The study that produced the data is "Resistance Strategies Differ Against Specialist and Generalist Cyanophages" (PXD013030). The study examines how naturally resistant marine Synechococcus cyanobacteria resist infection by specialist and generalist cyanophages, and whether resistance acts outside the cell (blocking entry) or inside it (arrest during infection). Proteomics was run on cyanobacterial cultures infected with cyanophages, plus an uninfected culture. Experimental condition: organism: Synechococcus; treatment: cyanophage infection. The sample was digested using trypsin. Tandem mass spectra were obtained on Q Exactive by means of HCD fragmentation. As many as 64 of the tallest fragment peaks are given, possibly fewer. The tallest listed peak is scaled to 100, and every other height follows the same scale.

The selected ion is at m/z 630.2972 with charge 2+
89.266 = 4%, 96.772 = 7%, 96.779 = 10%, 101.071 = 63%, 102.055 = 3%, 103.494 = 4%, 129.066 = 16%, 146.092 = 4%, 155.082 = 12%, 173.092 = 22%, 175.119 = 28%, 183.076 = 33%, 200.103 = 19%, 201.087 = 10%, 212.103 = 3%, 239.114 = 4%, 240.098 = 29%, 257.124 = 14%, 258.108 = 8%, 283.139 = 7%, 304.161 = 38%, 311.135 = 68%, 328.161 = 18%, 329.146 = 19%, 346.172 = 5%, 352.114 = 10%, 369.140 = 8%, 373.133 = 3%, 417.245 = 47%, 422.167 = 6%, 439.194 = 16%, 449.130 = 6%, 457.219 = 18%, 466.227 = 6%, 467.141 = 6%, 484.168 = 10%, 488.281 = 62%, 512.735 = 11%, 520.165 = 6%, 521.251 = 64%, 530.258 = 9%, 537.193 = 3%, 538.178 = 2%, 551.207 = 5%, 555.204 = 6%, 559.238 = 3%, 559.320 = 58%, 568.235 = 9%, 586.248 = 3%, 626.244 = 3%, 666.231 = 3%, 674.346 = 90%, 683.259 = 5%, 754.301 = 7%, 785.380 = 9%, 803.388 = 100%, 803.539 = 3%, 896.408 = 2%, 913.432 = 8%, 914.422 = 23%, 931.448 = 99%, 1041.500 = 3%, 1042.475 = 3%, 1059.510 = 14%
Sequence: EAQQEDAALER, very strong
Mods: none
Mass error: +0.7 ppm
Bond coverage: 9 of 10
Order taken from the database: E1-A2
Matched peaks: 175.119 = y1; 304.161 = y2; 417.245 = y3; 488.281 = y4; 559.320 = y5; 674.346 = y6; 803.388 = y7; 931.448 = y8; 466.227 = y8^2; 1059.510 = y9; 530.258 = y9^2; 201.087 = b2; 329.146 = b3; 586.248 = b5; 785.380 = y7-H2O; 913.432 = y8-H2O; 914.422 = y8-NH3; 457.219 = y8-H2O^2; 1041.500 = y9-H2O; 1042.475 = y9-NH3; 521.251 = y9-H2O^2; 183.076 = b2-H2O; 311.135 = b3-H2O; 439.194 = b4-H2O; 568.235 = b5-H2O; 683.259 = b6-H2O; 754.301 = b7-H2O; 102.055 = a1; 173.092 = a2; 200.103 = int. AQ; 240.098 = int. QE-H2O; 257.124 = int. QQ; 258.108 = int. QE; 328.161 = int. AQQ; 373.133 = int. QED; 101.071 = immonium Q